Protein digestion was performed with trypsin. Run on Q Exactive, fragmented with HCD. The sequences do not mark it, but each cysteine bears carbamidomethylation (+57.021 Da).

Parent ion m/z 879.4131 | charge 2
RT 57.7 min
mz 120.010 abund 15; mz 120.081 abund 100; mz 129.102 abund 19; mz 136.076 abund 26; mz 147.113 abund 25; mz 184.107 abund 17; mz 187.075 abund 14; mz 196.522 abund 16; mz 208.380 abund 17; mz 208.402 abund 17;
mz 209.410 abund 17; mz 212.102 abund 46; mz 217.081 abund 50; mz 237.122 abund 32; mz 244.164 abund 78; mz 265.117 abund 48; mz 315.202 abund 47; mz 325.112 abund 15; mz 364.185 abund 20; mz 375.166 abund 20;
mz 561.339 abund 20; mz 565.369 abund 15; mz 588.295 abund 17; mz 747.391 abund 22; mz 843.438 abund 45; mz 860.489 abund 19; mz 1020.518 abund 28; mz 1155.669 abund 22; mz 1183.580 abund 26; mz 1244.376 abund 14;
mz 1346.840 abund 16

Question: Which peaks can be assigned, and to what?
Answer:
147.11,y1
244.16,y2
315.20,y3
561.34,y5
860.49,y8
1020.52,y9
1183.58,y10
217.08,b2
129.10,y1-H2O
184.11,internal-PN-CO
212.10,internal-PN
375.17,internal-PNY
120.08,Imm-F
136.08,Imm-Y

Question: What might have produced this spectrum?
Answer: {"TDFPNYCLADFVAPK": 0.99}

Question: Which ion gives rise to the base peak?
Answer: m/z 120.081 represents Imm-F, namely the immonium ion of phenylalanine.